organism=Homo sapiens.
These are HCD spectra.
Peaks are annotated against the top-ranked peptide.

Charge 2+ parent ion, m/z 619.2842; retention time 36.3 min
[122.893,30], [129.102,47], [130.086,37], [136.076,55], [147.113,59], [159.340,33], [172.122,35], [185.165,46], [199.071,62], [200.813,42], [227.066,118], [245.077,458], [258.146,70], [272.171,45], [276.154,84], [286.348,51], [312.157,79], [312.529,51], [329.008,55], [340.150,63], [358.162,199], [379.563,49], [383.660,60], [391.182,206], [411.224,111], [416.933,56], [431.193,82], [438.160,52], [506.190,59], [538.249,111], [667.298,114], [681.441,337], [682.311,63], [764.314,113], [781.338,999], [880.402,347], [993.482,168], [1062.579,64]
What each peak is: y1+ 147.113, y2+ 276.154, y3+ 391.182, y4+ 538.249, y5+ 667.298, y6+ 781.338, y7+ 880.402, y8+ 993.482, b2+ 245.077, b3+ 358.162, y1-H2O+ 129.102, y1-NH3+ 130.086, y2-H2O+ 258.146, y6-NH3+ 764.314, b2-H2O+ 227.066, b3-H2O+ 340.150, b6-H2O+ 682.311, int(NEFD) 506.190
Sequences that fit:
1. EDLVNEFDEK (confidence 99%)
Modifications: none
Chemical formula: C53H80N12O22
Monoisotopic mass: 1236.5510 Da
Precursor error: +2.3 ppm
Intensity explained: 70%
Backbone bonds with an ion: 8 of 9
Source protein: Fasciculation and elongation protein zeta-1 (FEZ1, Q99689)
Position in protein: 60-69
Precursor neutral mass: 1236.554 Da
Order not fixed by the main ion series: E1-D2